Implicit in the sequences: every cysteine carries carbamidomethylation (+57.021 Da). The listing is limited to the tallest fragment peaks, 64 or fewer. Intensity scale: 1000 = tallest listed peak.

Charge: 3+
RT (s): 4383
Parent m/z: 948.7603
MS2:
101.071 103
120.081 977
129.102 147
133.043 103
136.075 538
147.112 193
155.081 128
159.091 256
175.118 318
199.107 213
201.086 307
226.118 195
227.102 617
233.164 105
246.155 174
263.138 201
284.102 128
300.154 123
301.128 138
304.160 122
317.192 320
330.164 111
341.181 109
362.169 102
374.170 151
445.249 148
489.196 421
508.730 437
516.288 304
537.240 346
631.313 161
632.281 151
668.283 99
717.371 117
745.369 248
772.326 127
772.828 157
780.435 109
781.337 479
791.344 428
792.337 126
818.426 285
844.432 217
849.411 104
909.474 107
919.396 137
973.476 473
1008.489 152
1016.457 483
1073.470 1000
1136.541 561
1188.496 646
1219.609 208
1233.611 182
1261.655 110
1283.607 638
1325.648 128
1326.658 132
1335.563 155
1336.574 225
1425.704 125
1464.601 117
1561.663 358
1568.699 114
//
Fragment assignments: Q immonium = 101.071, F immonium = 120.081, C(cam) immonium = 133.043, Y immonium = 136.075, internal GP = 155.081, y1 = 175.118, internal PE-CO = 199.107, internal PQ = 226.118, internal PE = 227.102, y2 = 246.155, y3 = 317.192, internal FPE = 374.170, y4 = 445.249, internal PEFD = 489.196, y9++ = 508.730, y5 = 516.288, y10++ = 537.240, y6 = 631.313, b5 = 632.281, y12++ = 668.283, a6 = 717.371, b6 = 745.369, y14-H2O++ = 772.326, y14-NH3++ = 772.828, b7-CH4SO = 780.435, y14++ = 781.337, y7 = 791.344, b7 = 844.432, b8-CH4SO = 909.474, y8 = 919.396, b8 = 973.476, y9 = 1016.457, y10 = 1073.470, b9 = 1136.541, y11 = 1188.496, b10-CH4SO = 1219.609, b10 = 1283.607, y12 = 1335.563, y12 M+1 = 1336.574, y13 = 1464.601, y14 = 1561.663
Assignment: IM(+15.99)FSHLVEYFPEFDGPQCDAQAAR - 99%
Calculated monoisotopic mass: 2843.2683 Da
Explained intensity: 79%
Bonds covered: 19 of 23
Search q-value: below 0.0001
Measured neutral mass: 2843.259 Da

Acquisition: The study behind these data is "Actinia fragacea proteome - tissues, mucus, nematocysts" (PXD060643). Sample from Actinia fragacea. Experimental condition: material: nematocysts; extract: SDT buffer protein extract, trypsin digest. Peptides were generated by digestion with trypsin. The mass spectrometer used for acquisition was Q Exactive HF.